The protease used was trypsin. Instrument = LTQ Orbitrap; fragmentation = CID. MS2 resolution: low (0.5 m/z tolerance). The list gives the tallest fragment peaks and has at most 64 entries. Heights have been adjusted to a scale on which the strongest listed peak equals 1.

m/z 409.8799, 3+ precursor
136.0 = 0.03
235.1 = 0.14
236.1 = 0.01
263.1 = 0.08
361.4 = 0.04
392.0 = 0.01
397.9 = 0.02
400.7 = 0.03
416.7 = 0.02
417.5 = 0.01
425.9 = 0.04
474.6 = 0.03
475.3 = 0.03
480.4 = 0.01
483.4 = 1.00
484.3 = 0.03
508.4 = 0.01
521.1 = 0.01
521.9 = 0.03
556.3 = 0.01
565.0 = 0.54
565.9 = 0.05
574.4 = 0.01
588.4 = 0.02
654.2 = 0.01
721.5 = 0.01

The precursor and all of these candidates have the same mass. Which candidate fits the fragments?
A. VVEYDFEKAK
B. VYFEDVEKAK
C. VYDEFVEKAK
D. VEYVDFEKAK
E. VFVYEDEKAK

VYDEFVEKAK, labeled C. Matching the b and y ions to the spectrum gives 2 for A, 6 for B, 9 for C, 3 for D and 2 for E.

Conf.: confident, 99%
Marked peaks: 136.0 Imm-Y; 235.1 a2; 263.1 b2; 361.4 y6^2+; 425.9 y7^2+; 475.3 y4; 483.4 y8^2+; 565.0 y9^2+; 574.4 y5